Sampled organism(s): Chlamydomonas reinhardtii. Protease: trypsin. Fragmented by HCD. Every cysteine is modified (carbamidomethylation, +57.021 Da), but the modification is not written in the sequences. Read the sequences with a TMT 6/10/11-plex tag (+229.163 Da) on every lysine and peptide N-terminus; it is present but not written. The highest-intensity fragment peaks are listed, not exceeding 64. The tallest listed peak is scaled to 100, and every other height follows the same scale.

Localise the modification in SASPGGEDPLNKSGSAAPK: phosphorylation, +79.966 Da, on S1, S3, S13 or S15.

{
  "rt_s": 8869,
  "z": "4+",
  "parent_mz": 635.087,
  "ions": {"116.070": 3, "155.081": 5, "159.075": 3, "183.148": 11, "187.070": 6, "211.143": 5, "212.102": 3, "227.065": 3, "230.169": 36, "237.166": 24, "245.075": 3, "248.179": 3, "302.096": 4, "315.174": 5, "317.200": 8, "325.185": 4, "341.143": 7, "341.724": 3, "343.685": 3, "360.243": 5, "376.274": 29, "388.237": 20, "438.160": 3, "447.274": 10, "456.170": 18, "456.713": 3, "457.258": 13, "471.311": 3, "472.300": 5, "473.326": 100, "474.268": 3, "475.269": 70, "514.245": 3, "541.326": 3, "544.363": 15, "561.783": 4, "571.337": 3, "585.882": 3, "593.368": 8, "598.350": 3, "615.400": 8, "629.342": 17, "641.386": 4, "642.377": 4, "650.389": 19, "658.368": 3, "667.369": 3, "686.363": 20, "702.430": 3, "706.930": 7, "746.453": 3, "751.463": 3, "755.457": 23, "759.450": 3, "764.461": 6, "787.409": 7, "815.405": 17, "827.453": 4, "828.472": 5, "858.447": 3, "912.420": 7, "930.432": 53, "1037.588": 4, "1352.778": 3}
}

Position of the modification: S13. Written out: SASPGGEDPLNKS(+79.97)GSAAPK. Modification at S13 explains y5 at 702.430 and y6 at 759.450; modification at S15 does not. Judged by b3 at 475.269, b6 at 686.363 and b8 at 930.432, the fit is to S13 and not to S3. For b3 at 475.269, b6 at 686.363 and b8 at 930.432, S13 gives a match and placement on S1 gives none.

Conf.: very high
Peak identities: PG internal 155.081; AS internal 159.075; PL-CO internal 183.148; GE internal 187.070; PL internal 211.143; PGG internal 212.102; ED-H2O internal 227.065; cleaved tag 230.169; y2²⁺ 237.166; ED internal 245.075; GED internal 302.096; b1 317.200; PLN internal 325.185; PGGE internal 341.143; a2 360.243; y1 376.274; b2 388.237; a3 447.274; PGGED internal 456.170; b3-H2O 457.258; y2 473.326; b3 475.269; y3 544.363; y8-H3PO4²⁺ 593.368; y4 615.400; b5 629.342; y9-H3PO4²⁺ 650.389; a6 658.368; b6 686.363; y5 702.430; y10-H3PO4²⁺ 706.930; y11-H3PO4²⁺ 755.457; y6 759.450; a7 787.409; b7 815.405; y7-H3PO4 828.472; b8-H2O 912.420; b8 930.432